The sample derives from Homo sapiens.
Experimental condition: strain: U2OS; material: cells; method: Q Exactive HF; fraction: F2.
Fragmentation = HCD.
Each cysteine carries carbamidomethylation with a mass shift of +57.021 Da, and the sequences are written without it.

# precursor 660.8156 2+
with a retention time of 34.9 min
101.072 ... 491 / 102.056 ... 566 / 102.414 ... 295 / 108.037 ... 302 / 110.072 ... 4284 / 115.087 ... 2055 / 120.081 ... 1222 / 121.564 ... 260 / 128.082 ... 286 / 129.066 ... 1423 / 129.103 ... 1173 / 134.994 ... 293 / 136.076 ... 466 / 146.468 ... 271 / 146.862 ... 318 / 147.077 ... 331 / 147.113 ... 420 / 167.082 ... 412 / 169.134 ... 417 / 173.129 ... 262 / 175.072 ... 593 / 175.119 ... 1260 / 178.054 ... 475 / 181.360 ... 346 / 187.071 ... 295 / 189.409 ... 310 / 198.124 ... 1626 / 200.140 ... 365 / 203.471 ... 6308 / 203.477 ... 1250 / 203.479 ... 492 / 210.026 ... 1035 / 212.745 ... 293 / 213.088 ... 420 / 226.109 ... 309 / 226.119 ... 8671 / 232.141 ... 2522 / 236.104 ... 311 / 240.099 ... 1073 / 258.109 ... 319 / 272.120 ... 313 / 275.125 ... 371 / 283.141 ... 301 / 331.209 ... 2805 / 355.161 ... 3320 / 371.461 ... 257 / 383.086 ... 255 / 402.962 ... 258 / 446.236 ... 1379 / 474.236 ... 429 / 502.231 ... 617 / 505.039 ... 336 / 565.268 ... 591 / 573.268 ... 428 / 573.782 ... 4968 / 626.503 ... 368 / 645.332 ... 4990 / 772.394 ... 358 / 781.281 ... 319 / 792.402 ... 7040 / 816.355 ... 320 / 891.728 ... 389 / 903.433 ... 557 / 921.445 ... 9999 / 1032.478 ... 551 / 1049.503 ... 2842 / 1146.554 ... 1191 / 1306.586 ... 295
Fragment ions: y(1) = 175.119; y(2) = 232.141; y(3) = 331.209; y(4) = 446.236; y(6) = 645.332; y(7) = 792.402; y(8) = 921.445; y(9) = 1049.503; y(10) = 1146.554; y(10)^2+ = 573.782; b(2) = 175.072; y(8)-H2O = 903.433; y(9)-NH3 = 1032.478; y(10)-NH3^2+ = 565.268; a(2) = 147.077; int. PQ-CO = 198.124; int. PQ = 226.119; int. QE-H2O = 240.099; int. QE = 258.109; int. PQE = 355.161; int. PQEF = 502.231; int. PQEFA = 573.268; Imm-Q = 101.072; Imm-E = 102.056; Imm-F = 120.081
Assignment: SSPQEFAQDVGR
ID confidence: 99%
Other possibilities: none
Modified residues: none
Matched intensity: 67%
Bonds covered: 9 of 11
Source protein: Transcription intermediary factor 1-beta (TRIM28, Q13263)
Taxon: Homo sapiens
Precursor neutral mass: 1319.617 Da